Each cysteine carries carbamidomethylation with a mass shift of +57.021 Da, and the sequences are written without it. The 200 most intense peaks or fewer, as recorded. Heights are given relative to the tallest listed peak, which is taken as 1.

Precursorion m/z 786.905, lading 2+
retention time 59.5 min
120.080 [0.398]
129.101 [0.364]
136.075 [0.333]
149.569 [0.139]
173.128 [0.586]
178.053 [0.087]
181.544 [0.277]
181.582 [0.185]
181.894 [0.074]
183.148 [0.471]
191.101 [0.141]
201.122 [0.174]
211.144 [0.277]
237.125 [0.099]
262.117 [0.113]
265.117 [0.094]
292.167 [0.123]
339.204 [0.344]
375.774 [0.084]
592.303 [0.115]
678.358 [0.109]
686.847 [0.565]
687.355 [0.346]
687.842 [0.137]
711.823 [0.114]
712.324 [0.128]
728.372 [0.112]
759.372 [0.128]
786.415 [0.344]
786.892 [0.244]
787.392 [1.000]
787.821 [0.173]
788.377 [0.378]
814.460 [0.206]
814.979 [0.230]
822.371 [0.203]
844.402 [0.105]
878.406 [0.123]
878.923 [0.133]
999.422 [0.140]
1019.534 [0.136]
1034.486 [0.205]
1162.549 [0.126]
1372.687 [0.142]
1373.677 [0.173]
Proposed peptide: SIPLQGAFNYKYTA (prob. 0.90)
Modifications: none; Chemical formula: C74H109N17O21; Matched intensity: 31%; Bond coverage: 5 of 13; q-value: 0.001; Protein: Prolactin-inducible protein (PIP, P12273); Taxon: Homo sapiens; Residues the ladder does not order: S1-I2, P3-L4, G6-F8, N9-Y12, T13-A14
Assignments:
Imm-F 120.080
Imm-Y 136.075
a2 173.128
y2 191.101
b2 201.122
internal PLQ 339.204
y12 2+ 686.847
y6 759.372
y9 1034.486
y10 1162.549
y12 1372.687

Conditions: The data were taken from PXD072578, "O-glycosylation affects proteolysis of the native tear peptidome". The biological material was derived from Homo sapiens. Conditions of this sample: material: tear fluid; extract: endogenous peptides (10 kDa filtrate). No protease digestion was performed before the peptides were measured. Peptides were fragmented with HCD and the spectra were recorded on Orbitrap Eclipse.